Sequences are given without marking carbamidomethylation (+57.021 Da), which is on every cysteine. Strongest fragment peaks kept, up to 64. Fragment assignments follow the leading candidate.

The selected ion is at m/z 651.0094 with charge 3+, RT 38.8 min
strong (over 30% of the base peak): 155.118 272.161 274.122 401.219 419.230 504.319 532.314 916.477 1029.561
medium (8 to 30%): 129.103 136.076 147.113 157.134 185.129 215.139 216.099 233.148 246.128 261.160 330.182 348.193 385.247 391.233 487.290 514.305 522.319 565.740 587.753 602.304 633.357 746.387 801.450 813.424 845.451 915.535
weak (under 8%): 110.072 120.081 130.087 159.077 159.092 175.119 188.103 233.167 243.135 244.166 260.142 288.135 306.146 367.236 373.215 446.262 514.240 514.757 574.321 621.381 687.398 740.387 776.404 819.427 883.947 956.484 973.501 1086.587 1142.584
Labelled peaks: 136.076 = Imm-Y | 157.134 = a2+ | 175.119 = y1+ | 185.129 = b2+ | 401.219 = y8-NH3++ | 522.319 = y10++ | 740.387 = y14++ | 801.450 = y8-NH3+ | 819.427 = y16++ | 883.947 = y17++ | 915.535 = y9+
Peptide: ALESAYGSEKPSLTSAAIR - 90%
Modifications: none | Molecular formula: C84H139N23O30 | Theoretical neutral mass: 1950.0058 Da | Precursor mass error: +0.3 ppm | Matched intensity: 17% | Bonds covered: 6 of 18 | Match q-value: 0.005 | Protein: Aflatoxin B1 aldehyde reductase member 3 (akr7a3, Q6DHD5) | Protein's organism: Danio rerio | Residues the ladder does not order: A1-L2, S4-A5, Y6-E9, P11-I18

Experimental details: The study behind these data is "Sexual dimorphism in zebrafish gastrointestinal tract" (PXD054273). Species sampled: Danio rerio. The sample: material: gastrointestinal tract. The digest was prepared with trypsin. Acquired on Q Exactive HF with HCD.